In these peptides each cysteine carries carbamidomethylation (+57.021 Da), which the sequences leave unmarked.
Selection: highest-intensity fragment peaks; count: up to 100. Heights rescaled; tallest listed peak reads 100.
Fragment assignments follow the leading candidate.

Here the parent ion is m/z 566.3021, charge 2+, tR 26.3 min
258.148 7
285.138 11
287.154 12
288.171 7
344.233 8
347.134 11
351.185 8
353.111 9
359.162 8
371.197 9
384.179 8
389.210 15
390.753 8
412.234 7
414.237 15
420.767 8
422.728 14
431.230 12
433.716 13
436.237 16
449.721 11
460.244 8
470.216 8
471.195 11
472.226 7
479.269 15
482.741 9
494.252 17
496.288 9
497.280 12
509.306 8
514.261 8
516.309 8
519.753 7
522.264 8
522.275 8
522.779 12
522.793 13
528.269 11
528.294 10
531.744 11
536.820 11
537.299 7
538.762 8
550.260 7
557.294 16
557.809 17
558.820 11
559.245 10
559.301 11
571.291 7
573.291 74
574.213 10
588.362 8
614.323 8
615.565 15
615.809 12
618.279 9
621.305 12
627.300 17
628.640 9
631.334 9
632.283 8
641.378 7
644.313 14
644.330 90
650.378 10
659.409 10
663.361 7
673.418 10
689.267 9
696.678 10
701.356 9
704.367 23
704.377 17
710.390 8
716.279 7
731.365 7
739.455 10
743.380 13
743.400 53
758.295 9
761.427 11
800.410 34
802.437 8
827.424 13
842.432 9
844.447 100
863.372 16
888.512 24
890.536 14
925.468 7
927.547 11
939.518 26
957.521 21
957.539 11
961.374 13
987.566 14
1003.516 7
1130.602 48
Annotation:
m/z 844.45: y7
m/z 644.33: y5
m/z 573.29: y4
m/z 743.40: y6
m/z 939.52: y8-H2O
m/z 957.52: y8
m/z 627.30: y5-NH3
m/z 436.24: y3
m/z 557.29: p-H2O++
m/z 479.27: y8++
m/z 389.21: b4
m/z 422.73: y7++
m/z 827.42: y7-NH3
m/z 522.78: y9++
m/z 559.30: b6
m/z 371.20: b4-H2O
m/z 470.22: internal AHFN
Peptide call: SSITVAHFNR
Probability: 99%
PTMs: none | Calculated monoisotopic mass: 1130.5833 Da | Precursor error: +5.6 ppm | Matched intensity: 36% | Species: Chryseobacterium nematophagum | Residues the ladder does not order: F8-R10

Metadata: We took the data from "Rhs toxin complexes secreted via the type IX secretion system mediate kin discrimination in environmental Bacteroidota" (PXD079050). organism=Chryseobacterium nematophagum. The sample: material: culture supernatant (secreted proteins); time: overnight culture; extract: TCA precipitation. Digested with trypsin. Instrument: timsTOF HT.